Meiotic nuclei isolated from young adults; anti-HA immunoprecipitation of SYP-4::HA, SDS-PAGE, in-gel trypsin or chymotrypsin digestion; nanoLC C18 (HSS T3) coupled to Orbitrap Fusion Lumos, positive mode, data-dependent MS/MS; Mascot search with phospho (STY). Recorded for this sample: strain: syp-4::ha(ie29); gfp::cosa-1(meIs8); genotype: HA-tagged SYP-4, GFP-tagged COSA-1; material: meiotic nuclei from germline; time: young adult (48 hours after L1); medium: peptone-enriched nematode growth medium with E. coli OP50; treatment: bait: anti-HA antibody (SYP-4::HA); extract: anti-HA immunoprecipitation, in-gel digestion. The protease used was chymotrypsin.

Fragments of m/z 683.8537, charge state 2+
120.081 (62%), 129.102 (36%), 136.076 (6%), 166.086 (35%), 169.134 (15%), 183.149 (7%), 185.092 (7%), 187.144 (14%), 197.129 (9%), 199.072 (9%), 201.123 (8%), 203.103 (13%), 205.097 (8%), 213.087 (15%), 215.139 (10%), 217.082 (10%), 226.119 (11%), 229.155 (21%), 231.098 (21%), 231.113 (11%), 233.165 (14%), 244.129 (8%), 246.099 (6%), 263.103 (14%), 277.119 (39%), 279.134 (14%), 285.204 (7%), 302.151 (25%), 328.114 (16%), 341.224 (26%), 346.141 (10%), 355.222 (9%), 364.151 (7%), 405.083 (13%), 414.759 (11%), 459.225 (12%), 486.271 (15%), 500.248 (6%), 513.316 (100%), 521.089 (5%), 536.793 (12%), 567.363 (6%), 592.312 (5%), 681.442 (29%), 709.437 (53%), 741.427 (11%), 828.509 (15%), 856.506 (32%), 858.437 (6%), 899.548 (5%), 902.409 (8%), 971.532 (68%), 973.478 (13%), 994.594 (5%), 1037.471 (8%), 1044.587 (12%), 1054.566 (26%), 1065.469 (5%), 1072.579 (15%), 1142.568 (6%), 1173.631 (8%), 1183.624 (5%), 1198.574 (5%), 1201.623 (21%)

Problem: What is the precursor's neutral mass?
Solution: 1365.693 Da, which is the difference m/z − 1.00728 multiplied by 2.

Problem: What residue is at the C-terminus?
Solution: It is phenylalanine (F).

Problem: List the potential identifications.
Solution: KRIDPVFDTEF (99%)

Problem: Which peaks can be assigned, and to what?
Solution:
immonium F	120.081
y1	166.086
internal PV-CO	169.134
internal DP-CO	185.092
internal PV	197.129
internal DT-H2O	199.072
internal TE-CO	203.103
internal DP	213.087
internal DT	217.082
internal TE	231.098
internal FD	263.103
y2-H2O	277.119
b2	285.204
internal FDT-H2O	346.141
b6^2+	355.222
internal FDT	364.151
internal DPVF	459.225
b8^2+	486.271
b4	513.316
b9^2+	536.793
b10-H2O^2+	592.312
a6	681.442
b6	709.437
a7	828.509
b7	856.506
b8	971.532
a9	1044.587
b9-H2O	1054.566
b9	1072.579
a10	1173.631
b10	1201.623

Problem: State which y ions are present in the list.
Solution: y1.

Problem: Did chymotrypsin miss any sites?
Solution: Missed after F7; count 1.

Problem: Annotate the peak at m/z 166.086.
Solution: At m/z 166.086 the ion is y1, which denotes the last residue (F), charge 1+.